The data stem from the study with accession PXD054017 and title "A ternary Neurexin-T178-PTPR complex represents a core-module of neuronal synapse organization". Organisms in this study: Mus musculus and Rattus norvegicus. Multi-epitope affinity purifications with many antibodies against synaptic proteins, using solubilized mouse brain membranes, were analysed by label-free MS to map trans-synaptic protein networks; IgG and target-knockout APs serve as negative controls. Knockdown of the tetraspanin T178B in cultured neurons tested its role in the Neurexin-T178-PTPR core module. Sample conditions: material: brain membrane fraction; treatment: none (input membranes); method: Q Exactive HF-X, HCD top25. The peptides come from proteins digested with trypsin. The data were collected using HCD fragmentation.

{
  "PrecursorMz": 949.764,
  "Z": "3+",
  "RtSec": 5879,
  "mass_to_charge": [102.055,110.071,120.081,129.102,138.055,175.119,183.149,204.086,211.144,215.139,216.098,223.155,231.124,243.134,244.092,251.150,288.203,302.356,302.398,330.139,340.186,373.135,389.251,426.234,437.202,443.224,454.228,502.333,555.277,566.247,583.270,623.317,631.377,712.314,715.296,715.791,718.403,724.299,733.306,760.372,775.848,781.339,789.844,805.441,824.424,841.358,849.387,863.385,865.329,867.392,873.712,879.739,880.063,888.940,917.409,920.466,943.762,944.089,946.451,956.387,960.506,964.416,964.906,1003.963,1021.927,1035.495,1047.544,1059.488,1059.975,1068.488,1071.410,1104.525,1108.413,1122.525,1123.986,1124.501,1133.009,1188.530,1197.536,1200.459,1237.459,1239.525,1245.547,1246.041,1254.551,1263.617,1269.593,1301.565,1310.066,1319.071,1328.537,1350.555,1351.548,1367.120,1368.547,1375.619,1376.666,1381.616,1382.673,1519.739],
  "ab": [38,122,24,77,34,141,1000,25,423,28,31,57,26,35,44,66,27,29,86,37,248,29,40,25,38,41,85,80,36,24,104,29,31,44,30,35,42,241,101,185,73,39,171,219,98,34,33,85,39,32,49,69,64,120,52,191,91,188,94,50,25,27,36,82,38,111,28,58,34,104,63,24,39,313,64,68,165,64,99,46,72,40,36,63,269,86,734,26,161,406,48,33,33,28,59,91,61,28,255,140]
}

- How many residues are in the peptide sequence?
  Its length is 24 residues.

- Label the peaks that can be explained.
  y1+ +R = 175.12, y2+ +I = 288.20, y3+ +T = 389.25, y4+ +L = 502.33, y5+ +E = 631.38, y6+ +S = 718.40, y7+ +S = 805.44, y8+ +D = 920.47, y9+ +D = 1035.50, y10+ +S = 1122.53, y11+ +F = 1269.59, y12+ +I = 1382.67, y13+ +H = 1519.74, y13++ = 760.37, y14++ +K = 824.42, y15++ +E = 888.94, y16++ +D = 946.45, y17++ +D = 1003.96, y18++ +E = 1068.49, y19++ +E = 1133.01, y20++ +E = 1197.54, y21++ +N = 1254.55, y22++ +E = 1319.07, y23++ +I = 1375.62, y23+++ = 917.41, b2+ +PI = 211.14, b3+ +E = 340.19, b4+ +N = 454.23, b5+ +E = 583.27, b6+ +E = 712.31, b7+ +E = 841.36, b8+ +D = 956.39, b9+ +D = 1071.41, b10+ +E = 1200.46, b11+ +K = 1328.54, b12++ +H = 733.31, b13++ +I = 789.84, b14++ +F = 863.39, b16++ +SD = 964.42, b17++ +D = 1021.93, y10-H2O+ = 1104.53, y18-H2O++ = 1059.49, y18-NH3++ = 1059.98, y19-NH3++ = 1124.50, y20-H2O++ = 1188.53, y21-H2O++ = 1245.55, y21-NH3++ = 1246.04, y22-H2O++ = 1310.07, b4-NH3+ = 437.20, b5-NH3+ = 566.25, b12-H2O++ = 724.30, b13-NH3++ = 781.34, a2+ = 183.15, a4+ = 426.23, a5+ = 555.28, parent-H2O+++ = 943.76, parent-NH3+++ = 944.09, internal LT = 215.14, internal EN-CO = 216.10, internal HI-CO = 223.16, internal IE = 243.13, internal EN = 244.09, internal HI = 251.15, internal ENE = 373.14, imm E = 102.06, imm H = 110.07, imm F = 120.08, b16++ isotope = 964.91

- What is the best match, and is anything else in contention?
  1. PIENEEEDDEKHIFSDDSSELTIR, 99%